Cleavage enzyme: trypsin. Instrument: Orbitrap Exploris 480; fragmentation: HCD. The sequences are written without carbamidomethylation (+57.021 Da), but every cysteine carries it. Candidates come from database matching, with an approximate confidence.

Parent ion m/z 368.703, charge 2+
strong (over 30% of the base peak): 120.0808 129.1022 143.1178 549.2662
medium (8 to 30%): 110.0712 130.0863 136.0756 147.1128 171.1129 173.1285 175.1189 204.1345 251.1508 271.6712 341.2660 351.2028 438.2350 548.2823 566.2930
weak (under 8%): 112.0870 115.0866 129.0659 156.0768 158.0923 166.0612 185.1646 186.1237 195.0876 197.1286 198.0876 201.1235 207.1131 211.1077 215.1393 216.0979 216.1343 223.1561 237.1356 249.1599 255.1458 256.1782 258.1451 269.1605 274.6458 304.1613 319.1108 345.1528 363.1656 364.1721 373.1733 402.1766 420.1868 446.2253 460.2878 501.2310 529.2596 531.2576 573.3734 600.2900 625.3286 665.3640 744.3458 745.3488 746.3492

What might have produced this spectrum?
AVQSFGK, high, 99%

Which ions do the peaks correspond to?
120.0808 immonium F, 129.1022 y1-H2O, 130.0863 y1-NH3, 143.1178 a2, 147.1128 y1, 171.1129 b2, 186.1237 y2-H2O, 198.0876 internal-QS-H2O, 204.1345 y2, 211.1077 y4-NH3++, 216.0979 internal-QS, 274.6458 y5-H2O++, 345.1528 internal-QSF-H2O, 351.2028 y3, 363.1656 internal-QSF, 420.1868 internal-QSFG, 438.2350 y4, 548.2823 y5-H2O, 549.2662 y5-NH3, 566.2930 y5, 665.3640 y6

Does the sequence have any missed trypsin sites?
Missed sites: 0.

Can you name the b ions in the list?
b2.